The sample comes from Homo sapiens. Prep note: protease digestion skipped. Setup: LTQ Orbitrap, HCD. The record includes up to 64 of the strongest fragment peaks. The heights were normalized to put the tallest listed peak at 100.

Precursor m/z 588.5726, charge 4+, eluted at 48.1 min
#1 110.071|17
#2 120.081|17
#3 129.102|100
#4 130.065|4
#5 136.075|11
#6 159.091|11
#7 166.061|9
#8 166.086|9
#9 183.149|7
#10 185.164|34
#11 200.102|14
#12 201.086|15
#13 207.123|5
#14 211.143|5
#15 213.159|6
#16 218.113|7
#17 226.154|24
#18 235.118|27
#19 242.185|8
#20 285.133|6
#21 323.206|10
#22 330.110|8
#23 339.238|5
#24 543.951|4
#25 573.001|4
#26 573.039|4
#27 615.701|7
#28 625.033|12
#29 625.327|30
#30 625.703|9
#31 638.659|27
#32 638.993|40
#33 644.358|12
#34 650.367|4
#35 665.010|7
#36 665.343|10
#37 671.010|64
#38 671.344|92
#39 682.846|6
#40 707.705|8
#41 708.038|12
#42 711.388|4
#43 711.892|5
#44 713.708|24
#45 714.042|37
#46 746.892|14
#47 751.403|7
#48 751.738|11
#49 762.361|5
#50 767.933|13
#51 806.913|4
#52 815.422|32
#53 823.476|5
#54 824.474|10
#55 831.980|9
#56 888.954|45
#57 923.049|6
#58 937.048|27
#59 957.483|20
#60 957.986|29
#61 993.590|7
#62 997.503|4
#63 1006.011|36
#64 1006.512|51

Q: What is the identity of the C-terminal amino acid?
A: Phenylalanine, symbol F.

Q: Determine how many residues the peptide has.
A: 18 residues long.

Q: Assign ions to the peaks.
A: 166.09 -> y1+ | 625.33 -> y9++ | 682.85 -> y10++ | 746.89 -> y11++ | 815.42 -> y12++ | 543.95 -> y12+++ | 888.95 -> y13++ | 957.48 -> y14++ | 638.66 -> y14+++ | 1006.01 -> y15++ | 671.01 -> y15+++ | 713.71 -> y16+++ | 751.40 -> y17+++ | 213.16 -> b2+ | 806.91 -> y12-NH3++ | 997.50 -> y15-NH3++ | 211.14 -> b4-NH3++ | 185.16 -> a2+ | 339.24 -> int LKP | 762.36 -> int PHFHKD | 110.07 -> H immonium | 120.08 -> F immonium | 159.09 -> W immonium | 638.99 -> y14+++ 13C | 671.34 -> y15+++ 13C | 714.04 -> y16+++ 13C | 751.74 -> y17+++ 13C | 957.99 -> y14++ 13C | 1006.51 -> y15++ 13C

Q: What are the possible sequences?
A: {"VLKPHFHKDWQRRVATWF": 0.99}